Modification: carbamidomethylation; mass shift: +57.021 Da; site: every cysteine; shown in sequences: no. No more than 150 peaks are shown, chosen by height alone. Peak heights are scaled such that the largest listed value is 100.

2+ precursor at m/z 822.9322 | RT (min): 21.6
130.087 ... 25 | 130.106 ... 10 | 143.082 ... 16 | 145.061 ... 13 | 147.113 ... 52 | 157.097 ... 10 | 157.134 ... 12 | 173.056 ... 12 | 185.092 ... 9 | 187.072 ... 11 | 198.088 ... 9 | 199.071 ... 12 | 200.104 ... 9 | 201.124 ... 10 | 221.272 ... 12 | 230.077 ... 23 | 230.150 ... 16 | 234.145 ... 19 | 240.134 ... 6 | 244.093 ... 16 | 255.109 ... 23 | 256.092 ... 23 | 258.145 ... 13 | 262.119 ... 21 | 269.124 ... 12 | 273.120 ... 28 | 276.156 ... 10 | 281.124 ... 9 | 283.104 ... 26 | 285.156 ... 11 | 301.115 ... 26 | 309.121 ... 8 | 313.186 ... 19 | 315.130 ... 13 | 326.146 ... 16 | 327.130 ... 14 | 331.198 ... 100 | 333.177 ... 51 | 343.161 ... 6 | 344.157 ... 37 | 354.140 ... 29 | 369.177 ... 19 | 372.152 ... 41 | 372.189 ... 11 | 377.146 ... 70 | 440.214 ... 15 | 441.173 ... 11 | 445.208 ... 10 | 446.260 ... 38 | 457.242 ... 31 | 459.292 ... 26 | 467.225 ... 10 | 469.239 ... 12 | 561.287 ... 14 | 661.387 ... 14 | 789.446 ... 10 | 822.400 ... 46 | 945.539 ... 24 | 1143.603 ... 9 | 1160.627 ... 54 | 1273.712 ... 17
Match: GN(+0.98)GAAISQGVQTTKPSK - secure
Modified residues: deamidation on N2
Molecular formula: C68H117N21O26
Monoisotopic mass: 1643.8479 Da
Precursor mass error: +1.2 ppm
Bonds covered: 12 of 16
Protein: Immmunoglobulin lambda light chain variable region (IGL, A0A0A1E3W4)
Location: 173-189
Protein's organism: Equus caballus
Residues the ladder does not order: G1-N2, S7-Q8, G9-V10
Ion assignments: 130.09 = y1-NH3 | 143.08 = int. AA | 145.06 = a2 | 147.11 = y1 | 157.10 = int. GV | 173.06 = b2 | 185.09 = int. PS | 200.10 = int. GAA | 201.12 = int. IS | 230.08 = b3 | 230.15 = int. TK | 234.15 = y2 | 244.09 = int. N(+0.98)GA | 273.12 = a4 | 283.10 = b4-H2O | 285.16 = int. QGV | 301.12 = b4 | 313.19 = y3-H2O | 315.13 = int. N(+0.98)GAA | 331.20 = y3 | 344.16 = a5 | 354.14 = b5-H2O | 372.15 = b5 | 372.19 = int. SQGV | 459.29 = y4 | 467.23 = b6-H2O | 661.39 = y6 | 789.45 = y7 | 945.54 = y9 | 1143.60 = y11-NH3 | 1160.63 = y11 | 1273.71 = y12

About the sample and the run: The sample comes from Equus caballus. Experimental condition: material: synovial fluid; health: healthy; collection: post mortem, abattoir; extract: ProteoMiner low-abundance protein enrichment, on-bead tryptic digest. Proteins were cut into peptides with trypsin. Instrument: Q Exactive.